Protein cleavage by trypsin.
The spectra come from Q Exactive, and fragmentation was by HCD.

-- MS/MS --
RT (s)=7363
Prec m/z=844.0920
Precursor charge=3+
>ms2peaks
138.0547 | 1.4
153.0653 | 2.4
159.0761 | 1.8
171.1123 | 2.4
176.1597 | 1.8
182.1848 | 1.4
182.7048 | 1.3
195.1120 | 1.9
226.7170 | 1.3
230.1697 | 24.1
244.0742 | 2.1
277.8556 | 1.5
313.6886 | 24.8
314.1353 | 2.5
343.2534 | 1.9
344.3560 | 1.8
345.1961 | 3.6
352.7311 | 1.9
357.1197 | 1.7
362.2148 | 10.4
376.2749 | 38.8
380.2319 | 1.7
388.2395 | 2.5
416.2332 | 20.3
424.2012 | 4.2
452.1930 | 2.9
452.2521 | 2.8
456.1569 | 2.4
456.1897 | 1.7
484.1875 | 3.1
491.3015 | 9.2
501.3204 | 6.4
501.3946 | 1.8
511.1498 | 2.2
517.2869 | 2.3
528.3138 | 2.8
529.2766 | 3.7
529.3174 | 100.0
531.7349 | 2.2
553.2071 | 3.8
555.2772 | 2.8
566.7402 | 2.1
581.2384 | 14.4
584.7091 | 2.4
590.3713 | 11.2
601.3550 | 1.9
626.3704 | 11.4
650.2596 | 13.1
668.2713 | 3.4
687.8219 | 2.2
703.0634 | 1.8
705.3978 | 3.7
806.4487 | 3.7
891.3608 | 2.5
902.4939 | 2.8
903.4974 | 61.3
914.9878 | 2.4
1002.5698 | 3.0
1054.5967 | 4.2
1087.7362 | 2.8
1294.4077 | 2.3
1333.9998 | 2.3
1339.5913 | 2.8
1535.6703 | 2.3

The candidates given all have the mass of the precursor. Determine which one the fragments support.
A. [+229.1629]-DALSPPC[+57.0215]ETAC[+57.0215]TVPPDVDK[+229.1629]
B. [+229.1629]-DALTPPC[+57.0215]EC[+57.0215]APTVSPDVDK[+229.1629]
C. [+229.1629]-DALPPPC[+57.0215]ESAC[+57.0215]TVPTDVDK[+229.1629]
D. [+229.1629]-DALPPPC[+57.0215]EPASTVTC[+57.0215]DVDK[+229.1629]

Option: C; peptide: [+229.1629]-DALPPPC[+57.0215]ESAC[+57.0215]TVPTDVDK[+229.1629]. Number of matched b and y ions: 7 for A, 7 for B, 12 for C and 8 for D.

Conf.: 0.99
Matched peaks:
m/z 529.3174: b3
m/z 903.4974: y6
m/z 376.2749: y1
m/z 230.1697: tag ion
m/z 416.2332: b2
m/z 581.2384: int(PPPC[+57.0215]E)
m/z 626.3704: b4
m/z 590.3713: y3
m/z 491.3015: y2
m/z 501.3204: a3
m/z 705.3978: y4
m/z 806.4487: y5
m/z 345.1961: b1
m/z 668.2713: int(PPPC[+57.0215]ES)
m/z 484.1875: int(PPC[+57.0215]E)
m/z 1002.5698: y7
m/z 452.1930: int(PPPC[+57.0215])
m/z 452.2521: y6^2
m/z 388.2395: a2
m/z 314.1353: int(PTD)
m/z 195.1120: int(PP)
m/z 159.0761: int(SA)